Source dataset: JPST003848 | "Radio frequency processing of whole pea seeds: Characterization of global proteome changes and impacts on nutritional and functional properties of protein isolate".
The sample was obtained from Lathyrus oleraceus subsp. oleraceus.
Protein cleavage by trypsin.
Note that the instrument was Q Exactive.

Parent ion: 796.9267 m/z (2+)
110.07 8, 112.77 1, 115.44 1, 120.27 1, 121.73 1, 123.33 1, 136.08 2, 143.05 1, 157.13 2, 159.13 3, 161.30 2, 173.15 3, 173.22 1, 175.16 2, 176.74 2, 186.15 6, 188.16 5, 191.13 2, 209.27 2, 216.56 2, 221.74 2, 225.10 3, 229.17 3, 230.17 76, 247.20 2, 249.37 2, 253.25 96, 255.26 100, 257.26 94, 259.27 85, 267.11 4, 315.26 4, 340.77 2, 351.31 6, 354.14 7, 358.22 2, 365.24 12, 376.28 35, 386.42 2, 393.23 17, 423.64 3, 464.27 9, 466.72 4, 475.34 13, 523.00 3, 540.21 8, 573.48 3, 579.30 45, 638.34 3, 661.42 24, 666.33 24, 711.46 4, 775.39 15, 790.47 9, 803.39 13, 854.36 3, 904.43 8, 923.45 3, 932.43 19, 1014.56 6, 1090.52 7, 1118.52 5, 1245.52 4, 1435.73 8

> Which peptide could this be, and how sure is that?
(tmt)-YADSHEWVK(tmt) - very high

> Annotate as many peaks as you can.
whole tag 230.17, b3 579.30, y1 376.28, y3 661.42, b4 666.33, b6 932.43, b1 393.23, a5 775.39, b5 803.39, y2 475.34, a1 365.24, y4 790.47, b2 464.27, imm H 110.07, a6 904.43, internal SHE 354.14, a7 1090.52, y6 1014.56, b7 1118.52, b6^2 466.72, imm Y 136.08

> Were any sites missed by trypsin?
None present.